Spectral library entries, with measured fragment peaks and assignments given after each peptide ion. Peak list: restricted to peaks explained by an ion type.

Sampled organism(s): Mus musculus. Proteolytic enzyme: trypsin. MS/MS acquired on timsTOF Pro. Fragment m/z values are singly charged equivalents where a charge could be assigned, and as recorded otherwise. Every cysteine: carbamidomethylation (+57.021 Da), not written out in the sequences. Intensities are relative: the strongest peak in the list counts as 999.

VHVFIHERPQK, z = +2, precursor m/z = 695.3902
* 657.36 (rel. int. 331) "y5+"
* 794.43 (rel. int. 308) "y6+"
* 862.46 (rel. int. 69) "b7+"
* 907.51 (rel. int. 83) "y7+"
* 1036.57 (rel. int. 80) "y8-H2O+"
* 1054.58 (rel. int. 293) "y8+"
* 1153.64 (rel. int. 999) "y9+"
Assignment confidence: 0.99

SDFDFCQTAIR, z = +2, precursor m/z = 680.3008
* 465.16 (rel. int. 202) "b4+"
* 496.73 (rel. int. 71) "y8-H2O++"
* 588.35 (rel. int. 561) "y5+"
* 748.38 (rel. int. 999) "y6+"
* 895.44 (rel. int. 753) "y7+"
* 992.46 (rel. int. 223) "y8-H2O+"
* 1010.47 (rel. int. 468) "y8+"
* 1157.54 (rel. int. 128) "y9+"
Assignment confidence: 0.99

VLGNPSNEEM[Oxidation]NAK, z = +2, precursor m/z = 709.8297
* 270.18 (rel. int. 56) "b3+"
* 384.22 (rel. int. 135) "b4+"
* 428.18 (rel. int. 28) "int. PSNE"
* 462.20 (rel. int. 27) "y4-NH3+"
* 479.22 (rel. int. 70) "y4+"
* 509.21 (rel. int. 38) "y9-H2O++"
* 608.26 (rel. int. 32) "y5+"
* 665.33 (rel. int. 36) "b7-NH3+"
* 737.30 (rel. int. 89) "y6+"
* 851.35 (rel. int. 143) "y7+"
* 921.35 (rel. int. 41) "y8-NH3+"
* 938.39 (rel. int. 72) "y8+"
* 971.44 (rel. int. 384) "y9-CH4SO+"
* 1018.41 (rel. int. 46) "y9-NH3+"
* 1035.44 (rel. int. 999) "y9+"
* 1149.47 (rel. int. 232) "y10+"
* 1189.48 (rel. int. 114) "y11-NH3+"
Assignment confidence: 0.99